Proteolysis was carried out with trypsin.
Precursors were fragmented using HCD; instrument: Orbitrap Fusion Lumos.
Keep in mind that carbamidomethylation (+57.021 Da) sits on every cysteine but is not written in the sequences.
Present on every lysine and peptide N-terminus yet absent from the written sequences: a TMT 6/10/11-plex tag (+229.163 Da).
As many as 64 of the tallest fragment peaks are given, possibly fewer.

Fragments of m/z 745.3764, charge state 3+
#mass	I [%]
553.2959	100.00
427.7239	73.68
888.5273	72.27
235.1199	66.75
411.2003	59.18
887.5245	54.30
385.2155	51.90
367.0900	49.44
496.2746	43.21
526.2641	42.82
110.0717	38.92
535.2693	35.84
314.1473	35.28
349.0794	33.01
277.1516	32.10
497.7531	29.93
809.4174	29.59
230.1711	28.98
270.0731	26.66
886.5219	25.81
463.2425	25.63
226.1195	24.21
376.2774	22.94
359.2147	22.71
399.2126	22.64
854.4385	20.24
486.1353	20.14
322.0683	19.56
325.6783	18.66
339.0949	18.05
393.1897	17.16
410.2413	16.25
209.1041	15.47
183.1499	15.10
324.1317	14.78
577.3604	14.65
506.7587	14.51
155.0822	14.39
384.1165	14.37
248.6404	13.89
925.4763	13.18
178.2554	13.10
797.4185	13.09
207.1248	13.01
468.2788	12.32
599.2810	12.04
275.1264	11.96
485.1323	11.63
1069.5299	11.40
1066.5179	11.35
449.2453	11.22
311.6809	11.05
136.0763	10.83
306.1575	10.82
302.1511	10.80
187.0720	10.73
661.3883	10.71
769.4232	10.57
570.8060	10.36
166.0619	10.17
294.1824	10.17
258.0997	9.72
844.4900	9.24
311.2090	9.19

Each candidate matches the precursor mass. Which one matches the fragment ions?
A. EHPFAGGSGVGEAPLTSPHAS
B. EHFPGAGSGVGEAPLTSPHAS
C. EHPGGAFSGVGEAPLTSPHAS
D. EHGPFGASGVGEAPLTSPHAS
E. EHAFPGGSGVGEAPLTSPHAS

Best fit: D
Compare the matched b and y ions: 13 for A, 15 for B, 14 for C, 20 for D and 13 for E.

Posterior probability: 99%
Annotated peaks: 110.0717 is immonium H, 155.0822 is internal GP, 187.0720 is internal GE, 207.1248 is internal PH-CO, 209.1041 is internal HA, 230.1711 is intact tag, 235.1199 is internal PH, 248.6404 is b2++, 277.1516 is b3++, 302.1511 is internal GPF, 306.1575 is internal PHA, 314.1473 is y3, 325.6783 is b4++, 359.2147 is b1, 393.1897 is y4-H2O, 399.2126 is b5++, 411.2003 is y4, 427.7239 is b6++, 463.2425 is b7++, 468.2788 is a2, 496.2746 is b2, 497.7531 is b8-H2O++, 506.7587 is b8++, 526.2641 is b9-H2O++, 535.2693 is b9++, 553.2959 is b3, 599.2810 is y6, 769.4232 is a5, 797.4185 is b5, 809.4174 is y8, 854.4385 is b6, 925.4763 is b7, 1066.5179 is y11, 1069.5299 is b9